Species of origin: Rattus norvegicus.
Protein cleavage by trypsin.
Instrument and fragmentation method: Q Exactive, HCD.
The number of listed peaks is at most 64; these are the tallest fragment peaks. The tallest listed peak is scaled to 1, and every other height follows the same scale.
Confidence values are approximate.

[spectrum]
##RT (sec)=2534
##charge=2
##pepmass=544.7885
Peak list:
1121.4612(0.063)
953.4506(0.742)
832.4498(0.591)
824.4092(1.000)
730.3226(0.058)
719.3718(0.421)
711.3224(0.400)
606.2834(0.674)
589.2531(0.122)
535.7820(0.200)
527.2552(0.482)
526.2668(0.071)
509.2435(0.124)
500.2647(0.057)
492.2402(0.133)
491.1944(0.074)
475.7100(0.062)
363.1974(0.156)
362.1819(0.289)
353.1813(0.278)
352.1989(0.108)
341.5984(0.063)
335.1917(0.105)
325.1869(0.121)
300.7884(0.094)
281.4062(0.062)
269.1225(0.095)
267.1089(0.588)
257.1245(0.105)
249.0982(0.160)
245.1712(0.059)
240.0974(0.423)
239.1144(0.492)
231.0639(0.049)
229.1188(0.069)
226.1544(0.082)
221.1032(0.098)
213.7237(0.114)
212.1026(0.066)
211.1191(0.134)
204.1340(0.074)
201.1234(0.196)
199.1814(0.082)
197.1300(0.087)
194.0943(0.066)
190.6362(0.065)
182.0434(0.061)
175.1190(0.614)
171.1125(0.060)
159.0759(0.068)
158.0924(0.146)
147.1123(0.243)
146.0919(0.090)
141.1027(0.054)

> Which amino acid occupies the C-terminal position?
The residue is arginine (R).

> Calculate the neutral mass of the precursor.
Take the m/z, subtract 1.00728, multiply what remains by 2, and you get 1087.562 Da.

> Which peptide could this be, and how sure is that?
{"QQLINETSR": 0.99}

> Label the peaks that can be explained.
158.0924 y1-NH3 | 175.1190 y1 | 239.1144 b2-H2O | 240.0974 b2-NH3 | 257.1245 b2 | 352.1989 b3-H2O | 353.1813 b3-NH3 | 363.1974 y3 | 492.2402 y4 | 535.7820 prec-H2O++ | 589.2531 y5-NH3 | 606.2834 y5 | 719.3718 y6 | 832.4498 y7

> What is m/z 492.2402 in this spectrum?
m/z 492.2402 = y4; the last 4 residues (ETSR), charge 1+.

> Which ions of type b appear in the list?
b2.